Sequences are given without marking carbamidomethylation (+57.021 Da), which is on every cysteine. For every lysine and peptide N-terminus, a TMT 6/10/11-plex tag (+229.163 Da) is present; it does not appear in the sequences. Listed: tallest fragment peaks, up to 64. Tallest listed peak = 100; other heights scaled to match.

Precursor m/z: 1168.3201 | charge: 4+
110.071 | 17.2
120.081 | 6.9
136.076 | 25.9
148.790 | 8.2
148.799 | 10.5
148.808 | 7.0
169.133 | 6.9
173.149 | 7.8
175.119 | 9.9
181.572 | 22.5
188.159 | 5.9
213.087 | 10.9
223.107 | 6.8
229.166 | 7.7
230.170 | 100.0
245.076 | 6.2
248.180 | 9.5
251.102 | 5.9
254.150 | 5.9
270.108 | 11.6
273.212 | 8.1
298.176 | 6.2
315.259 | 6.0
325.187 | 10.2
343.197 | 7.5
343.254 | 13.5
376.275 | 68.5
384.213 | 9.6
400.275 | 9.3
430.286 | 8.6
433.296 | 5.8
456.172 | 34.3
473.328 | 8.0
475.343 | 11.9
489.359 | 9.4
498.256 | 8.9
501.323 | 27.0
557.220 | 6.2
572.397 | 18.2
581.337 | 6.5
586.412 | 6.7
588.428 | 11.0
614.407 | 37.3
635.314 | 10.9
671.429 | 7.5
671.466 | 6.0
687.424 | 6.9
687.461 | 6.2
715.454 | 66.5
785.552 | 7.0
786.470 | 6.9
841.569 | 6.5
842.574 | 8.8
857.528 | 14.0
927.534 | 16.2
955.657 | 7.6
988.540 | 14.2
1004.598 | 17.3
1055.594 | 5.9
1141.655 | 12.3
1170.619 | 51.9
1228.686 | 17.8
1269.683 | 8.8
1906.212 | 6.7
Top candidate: LGTITPDGADVYSYDEDDM(+15.99)VLDPSLAEHLSHFGIDM(+15.99)LK
Chance of being right: 0.90
PTMs: oxidation on M19 and oxidation on M36
Chemical formula: C200[13C]8H319N45[15N]2O70S2
Precursor error: +0.3 ppm
Matched intensity: 72%
Bonds covered: 11 of 37
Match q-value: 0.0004
Species: Mus musculus
Precursor neutral mass: 4669.251 Da
Order not shown by the fragments: P6-D7, G8-A9, Y12-M36
Annotated peaks:
mz,ion
110.07,Imm-H
120.08,Imm-F
136.08,Imm-Y
213.09,internal-PD
223.11,internal-YS-CO
230.17,intact tag
245.08,internal-DE
251.10,internal-YS
270.11,internal-PDG
298.18,internal-PSL
315.26,a1
343.25,b1
376.28,y1
400.28,b2
456.17,internal-PDGAD
473.33,a3
489.36,y2
498.26,internal-PSLAE
501.32,b3
572.40,y3-CH4SO
586.41,a4
614.41,b4
635.31,internal-PSLAEH
687.42,y4-CH4SO
687.46,a5
715.45,b5
857.53,y6-CH4SO
927.53,b7
1004.60,y7-CH4SO
1055.59,b9
1141.66,y8-CH4SO
1170.62,b10
1228.69,y9-CH4SO
1269.68,b11

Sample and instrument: Sample species: Mus musculus. Experimental condition: strain: C57BL/6J background; material: hippocampus; time: postnatal day 20; extract: total proteome (phospho-enrichment flow-through), high-pH reversed-phase fraction; tmt mix: 5 control and 5 Ndr1/2 double knockout hippocampi; fraction: high-pH fraction 4. Protease for the digest: trypsin. Instrument: Orbitrap Eclipse (fragmentation by HCD).